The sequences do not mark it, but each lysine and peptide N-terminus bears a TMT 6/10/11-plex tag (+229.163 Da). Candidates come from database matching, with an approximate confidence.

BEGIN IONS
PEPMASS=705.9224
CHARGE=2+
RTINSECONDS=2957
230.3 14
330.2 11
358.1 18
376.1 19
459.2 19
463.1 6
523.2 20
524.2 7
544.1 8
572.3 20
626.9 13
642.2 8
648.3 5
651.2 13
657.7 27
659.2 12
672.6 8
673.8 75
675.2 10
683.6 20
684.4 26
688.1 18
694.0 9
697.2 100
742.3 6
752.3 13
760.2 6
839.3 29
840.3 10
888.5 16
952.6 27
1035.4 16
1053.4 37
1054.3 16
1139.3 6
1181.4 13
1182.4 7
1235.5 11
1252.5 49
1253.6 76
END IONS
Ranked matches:
1) QTLSTQFK, 99%
Modified residues: only the fixed ones; Theoretical neutral mass: 1409.8284 Da; Error: +1.3 ppm; Bonds covered: 7 of 7; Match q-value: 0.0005; Organism: Homo sapiens; Observed mass: 1409.830 Da; Peptide ends: one end was not made by the enzyme; Residues the ladder does not order: none
Peak identities: a1 (330.2), b1 (358.1), y1 (376.1), b2 (459.2), y2 (523.2), y2+i (524.2), b3 (572.3), b4-17 (642.2), y3 (651.2), b4 (659.2), precursor-18^2 (697.2), b5-18 (742.3), y4 (752.3), b5 (760.2), y5 (839.3), y5+i (840.3), b6 (888.5), y6 (952.6), b7 (1035.4), y7 (1053.4), y7+i (1054.3)

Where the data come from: The biological material was derived from Homo sapiens. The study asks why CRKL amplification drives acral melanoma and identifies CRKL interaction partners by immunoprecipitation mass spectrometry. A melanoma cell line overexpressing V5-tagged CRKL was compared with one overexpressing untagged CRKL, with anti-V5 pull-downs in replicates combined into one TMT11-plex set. Conditions of this sample: strain: WM3918; material: melanoma cells; genotype: CRKL overexpression; extract: anti-V5 immunoprecipitation; multiplexed groups: V5-tagged CRKL bait (6 replicates) and untagged CRKL control (5 replicates). Digestion: trypsin. Mass spectrometer: Orbitrap Fusion Lumos. Fragmentation method: CID. Fragment tolerance: 0.5 m/z.